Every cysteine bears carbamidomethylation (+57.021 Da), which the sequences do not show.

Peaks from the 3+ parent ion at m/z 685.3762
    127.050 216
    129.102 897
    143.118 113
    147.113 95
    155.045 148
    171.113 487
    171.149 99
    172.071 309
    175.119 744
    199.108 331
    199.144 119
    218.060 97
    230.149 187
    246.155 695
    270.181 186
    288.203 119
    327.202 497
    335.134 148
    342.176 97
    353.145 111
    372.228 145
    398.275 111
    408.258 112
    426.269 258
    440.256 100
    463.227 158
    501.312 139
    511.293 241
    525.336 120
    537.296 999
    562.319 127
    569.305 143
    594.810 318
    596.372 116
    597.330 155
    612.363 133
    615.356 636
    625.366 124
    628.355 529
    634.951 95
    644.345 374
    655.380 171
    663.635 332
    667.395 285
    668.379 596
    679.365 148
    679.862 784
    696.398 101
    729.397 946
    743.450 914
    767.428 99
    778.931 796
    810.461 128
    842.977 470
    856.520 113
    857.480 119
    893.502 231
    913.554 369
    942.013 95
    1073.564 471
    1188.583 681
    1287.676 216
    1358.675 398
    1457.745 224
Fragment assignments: internal VA-CO = 143.12 | b2-NH3 = 155.05 | internal VA = 171.11 | internal VV-CO = 171.15 | b2 = 172.07 | y1 = 175.12 | internal PT = 199.11 | internal VV = 199.14 | internal CG = 218.06 | internal TK = 230.15 | internal VVA = 270.18 | y2 = 288.20 | internal PTK = 327.20 | b4-NH3 = 353.15 | y6++ = 372.23 | internal KVVA = 398.28 | internal PTKV = 426.27 | y4 = 501.31 | internal PTKVV = 525.34 | y9++ = 537.30 | y10++ = 594.81 | internal PTKVVA = 596.37 | b6 = 597.33 | y5 = 615.36 | y17+++ = 628.36 | y11++ = 644.35 | y12++ = 679.86 | b7 = 696.40 | y13++ = 729.40 | y6 = 743.45 | y14++ = 778.93 | y15++ = 842.98 | y16++ = 893.50 | y8 = 913.55 | y11 = 1287.68
Match: GNPTKVVAVDCGIKNNVIR
Probability: 0.99
Modified residues: only the fixed ones
Molecular formula: C87H152N28O27S
Calculated monoisotopic mass: 2053.1102 Da
Matched intensity: 63%
Bonds covered: 15 of 18
Source protein: Carbamoyl-phosphate synthase [ammonia], mitochondrial (CPS1, P31327)
Protein's organism: Homo sapiens
Order not shown by the fragments: G1-N2, G12-I13, N16-V17

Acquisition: The sample under study is from Homo sapiens. The sample: clinical group: histologically normal; time: fetal; material: liver; extract: basic reversed-phase peptide fractionation; method: basic reversed-phase fractionation, LTQ Orbitrap Elite; fraction: 06. Protease for the digest: trypsin. Note that fragmentation was by HCD.